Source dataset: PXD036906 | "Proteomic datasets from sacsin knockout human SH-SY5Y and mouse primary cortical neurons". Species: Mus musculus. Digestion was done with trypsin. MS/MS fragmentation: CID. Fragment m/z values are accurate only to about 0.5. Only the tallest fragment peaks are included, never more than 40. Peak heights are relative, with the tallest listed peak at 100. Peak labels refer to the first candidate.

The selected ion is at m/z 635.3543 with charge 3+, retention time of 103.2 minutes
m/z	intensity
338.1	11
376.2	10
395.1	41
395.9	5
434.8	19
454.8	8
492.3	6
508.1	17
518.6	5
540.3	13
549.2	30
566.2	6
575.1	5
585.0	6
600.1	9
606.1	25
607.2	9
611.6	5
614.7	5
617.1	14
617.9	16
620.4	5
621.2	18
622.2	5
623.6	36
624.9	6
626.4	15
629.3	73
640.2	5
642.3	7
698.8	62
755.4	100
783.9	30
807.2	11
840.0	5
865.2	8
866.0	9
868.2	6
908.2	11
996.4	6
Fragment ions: y2 (338.1) | y3 (395.1) | y4 (508.1) | y5 (621.2) | y6 (807.2) | y7 (908.2) | y7^2 (454.8) | y8^2 (518.6) | y9^2 (575.1) | b4 (640.2) | b6 (868.2) | b6^2 (434.8) | b7 (996.4) | b8^2 (549.2) | b9^2 (642.3) | b10^2 (698.8) | b12^2 (783.9) | b13^2 (865.2) | y9-18^2 (566.2) | b8-18^2 (540.3) | b5 or b11^2 (755.4) | p-18^3 (629.3) | y3 isotope (395.9)
Peptide call: (+229.16)-AEPIDIQTWILGYR
P(correct): 0.99
Elemental formula: C86[13C]4H139N20[15N]O24 | Explained intensity: 73% | Protein's organism: Mus musculus | Measured neutral mass: 1903.041 Da | Residues the ladder does not order: A1-I4